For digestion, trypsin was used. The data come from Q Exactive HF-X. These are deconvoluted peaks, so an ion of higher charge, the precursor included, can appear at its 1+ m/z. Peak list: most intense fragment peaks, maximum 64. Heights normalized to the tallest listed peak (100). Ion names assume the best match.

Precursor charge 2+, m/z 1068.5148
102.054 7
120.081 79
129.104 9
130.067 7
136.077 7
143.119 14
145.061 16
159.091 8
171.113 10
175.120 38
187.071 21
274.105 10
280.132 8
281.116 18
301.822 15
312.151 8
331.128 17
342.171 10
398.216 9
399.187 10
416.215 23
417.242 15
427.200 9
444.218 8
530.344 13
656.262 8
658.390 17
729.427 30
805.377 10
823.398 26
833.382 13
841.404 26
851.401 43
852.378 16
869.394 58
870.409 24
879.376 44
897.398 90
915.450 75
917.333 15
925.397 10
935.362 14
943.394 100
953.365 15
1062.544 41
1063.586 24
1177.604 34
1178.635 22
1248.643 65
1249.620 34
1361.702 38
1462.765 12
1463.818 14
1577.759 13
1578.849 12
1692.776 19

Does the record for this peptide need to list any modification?
No, none to report.

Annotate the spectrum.
- 175.120: y1+ +R
- 417.242: y3+ +LE
- 658.390: y5+ +QL
- 729.427: y6+ +A
- 1177.604: y9+ +DFW
- 1248.643: y10+ +A
- 1361.702: y11+ +L
- 1462.765: y12+ +T
- 145.061: b2+ +SG
- 274.105: b3+ +E
- 331.128: b4+ +G
- 656.262: b7-H2O+
- 102.054: Imm-E
- 120.081: Imm-F
- 159.091: Imm-W

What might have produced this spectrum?
SGEGLDDTLADFWAQLLER
Confidence: near certain, 99%

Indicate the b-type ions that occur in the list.
b2, b3 and b4.

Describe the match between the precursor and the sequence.
Calc. m/z 1068.5158, error -1.0 ppm.